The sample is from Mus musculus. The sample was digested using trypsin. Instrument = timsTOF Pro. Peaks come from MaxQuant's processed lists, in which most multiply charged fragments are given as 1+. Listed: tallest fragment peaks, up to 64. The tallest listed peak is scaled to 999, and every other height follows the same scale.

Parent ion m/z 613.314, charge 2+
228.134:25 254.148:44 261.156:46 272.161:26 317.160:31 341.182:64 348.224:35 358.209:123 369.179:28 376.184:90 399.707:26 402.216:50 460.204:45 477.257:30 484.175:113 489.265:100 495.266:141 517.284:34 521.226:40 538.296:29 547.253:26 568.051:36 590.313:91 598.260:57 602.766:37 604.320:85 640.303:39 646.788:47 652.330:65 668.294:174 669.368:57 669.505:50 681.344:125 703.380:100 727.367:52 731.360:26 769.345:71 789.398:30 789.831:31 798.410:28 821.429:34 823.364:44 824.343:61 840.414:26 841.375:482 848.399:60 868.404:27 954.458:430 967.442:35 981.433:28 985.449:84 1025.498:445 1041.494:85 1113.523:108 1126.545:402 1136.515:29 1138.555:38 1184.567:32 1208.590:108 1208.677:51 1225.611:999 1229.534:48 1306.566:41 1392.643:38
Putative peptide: VTALC(cam)WHPNK (confident)
PTMs: carbamidomethylation on C5
Chemical formula: C55H84N16O14S
Calculated mass: 1224.6074 Da
Intensity explained: 60%
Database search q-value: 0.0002
Protein: Gem-associated protein 5 (Gemin5, Q8BX17)
Order not shown by the fragments: N9-K10
Identified fragments:
254.148 b3-H2O
261.156 y2
272.161 b3
341.182 y5^2+
358.209 y3
460.204 int LC(cam)W
477.257 y4-H2O
484.175 int C(cam)WH
495.266 y4
681.344 y5
731.360 b6
824.343 y6-NH3
840.414 a7
841.375 y6
868.404 b7
954.458 y7
1025.498 y8
1126.545 y9
1225.611 precursor